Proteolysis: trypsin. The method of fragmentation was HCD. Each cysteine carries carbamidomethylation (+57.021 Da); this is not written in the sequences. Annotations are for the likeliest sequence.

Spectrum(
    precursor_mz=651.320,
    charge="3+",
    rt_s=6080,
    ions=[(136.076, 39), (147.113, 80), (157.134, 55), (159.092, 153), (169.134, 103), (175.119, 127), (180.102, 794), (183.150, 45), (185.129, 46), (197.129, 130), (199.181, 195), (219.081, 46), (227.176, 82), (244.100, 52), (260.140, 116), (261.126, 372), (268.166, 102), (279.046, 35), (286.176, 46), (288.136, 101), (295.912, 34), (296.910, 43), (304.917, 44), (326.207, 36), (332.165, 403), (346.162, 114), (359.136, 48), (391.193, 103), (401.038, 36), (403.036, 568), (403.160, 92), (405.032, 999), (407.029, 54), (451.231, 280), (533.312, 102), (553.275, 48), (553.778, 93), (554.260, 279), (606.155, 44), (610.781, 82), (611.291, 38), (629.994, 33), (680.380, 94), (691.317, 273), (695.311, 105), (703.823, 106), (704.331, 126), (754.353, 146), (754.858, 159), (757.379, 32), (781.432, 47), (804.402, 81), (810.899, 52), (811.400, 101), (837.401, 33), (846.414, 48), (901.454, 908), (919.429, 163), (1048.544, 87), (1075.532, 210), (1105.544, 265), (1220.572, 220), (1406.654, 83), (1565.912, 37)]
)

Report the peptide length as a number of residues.
16 amino acid residues.

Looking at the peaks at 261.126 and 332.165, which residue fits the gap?
They sit 71.039 apart, and that matches alanine (A) (residue mass 71.037).

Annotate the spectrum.
y1 +R at 175.119 | y3 +SE at 391.193 | y4 +Y at 554.260 | y5 +H at 691.317 | y5^2 at 346.162 | y6 +L at 804.402 | y7 +P at 901.454 | y7^2 at 451.231 | y9 +GF at 1105.544 | y9^2 at 553.275 | y10 +D at 1220.572 | y11 +W at 1406.654 | y11^2 at 703.823 | y12^2 +T at 754.353 | y13^2 +L at 810.899 | y14^2 +A at 846.414 | b2 +LM(ox) at 261.126 | b3 +A at 332.165 | y11-NH3^2 at 695.311 | y14-H2O^2 at 837.401 | b2-CH4SO at 197.129 | b3-CH4SO at 268.166 | int(AL-CO) at 157.134 | int(AL) at 185.129 | int(M(ox)A) at 219.081 | int(TW-CO) at 260.140 | int(ALT) at 286.176 | int(TW) at 288.136 | int(WDG) at 359.136 | int(TWD) at 403.160 | Y immonium at 136.076 | W immonium at 159.092 | y11^2+i at 704.331 | y12^2+i at 754.858 | y13^2+i at 811.400

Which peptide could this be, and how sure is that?
LM(ox)ALTWDGFPLHYSER
Conf.: very high, 99%

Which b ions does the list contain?
b2 and b3.

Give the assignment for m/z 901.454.
m/z 901.454: y7, the last 7 residues (PLHYSER), charge 1+.